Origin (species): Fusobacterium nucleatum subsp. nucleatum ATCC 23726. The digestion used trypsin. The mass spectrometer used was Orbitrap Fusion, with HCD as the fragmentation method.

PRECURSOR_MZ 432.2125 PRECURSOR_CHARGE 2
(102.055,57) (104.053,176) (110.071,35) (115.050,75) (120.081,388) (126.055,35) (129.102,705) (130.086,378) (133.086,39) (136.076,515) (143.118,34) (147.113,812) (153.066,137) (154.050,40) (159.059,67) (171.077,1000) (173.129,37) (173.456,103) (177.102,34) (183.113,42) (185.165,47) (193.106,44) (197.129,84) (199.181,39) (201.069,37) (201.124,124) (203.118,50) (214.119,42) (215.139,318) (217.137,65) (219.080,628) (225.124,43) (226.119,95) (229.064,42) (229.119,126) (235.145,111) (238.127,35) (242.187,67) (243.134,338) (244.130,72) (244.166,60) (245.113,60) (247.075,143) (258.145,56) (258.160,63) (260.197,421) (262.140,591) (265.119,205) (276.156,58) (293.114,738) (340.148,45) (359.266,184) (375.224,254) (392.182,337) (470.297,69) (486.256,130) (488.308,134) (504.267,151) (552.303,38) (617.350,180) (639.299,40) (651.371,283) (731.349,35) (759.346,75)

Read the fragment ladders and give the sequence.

From precursor m/z 432.2125 and charge 2+, the neutral mass comes to 862.410 Da.

In the y series, reading runs from the C-terminus and begins at water plus a proton (19.018):
y1 147.113: +128.095 = K
y2 262.140: +115.027 = D
y3 375.224: +113.084 = L/I
y4 504.267: +129.043 = E
y5 617.350: +113.083 = L/I
Taking the last y ion from MH+ leaves 246.07 = a gap (could be D + M, in either order)

Reading, N- to C-terminus: [246.07 Da]LELDK (unresolved stretches are given as masses). I and L are not distinguished.

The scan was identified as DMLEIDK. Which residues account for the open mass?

Gap 246.07 -> DM (246.067)
Whole peptide: calculated 862.411 Da, measured 862.410.

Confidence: 0.98
Annotated peaks: y1 (147.113) | y1-H2O (129.102) | a2 (219.080) | y2 (262.140) | y1-NH3 (130.086) | y3 (375.224) | y5 (617.350) | M immonium (104.053) | y4 (504.267) | b2 (247.075) | y4-H2O (486.256) | y2-H2O (244.130) | y2-NH3 (245.113) | E immonium (102.055) | b2-H2O (229.064)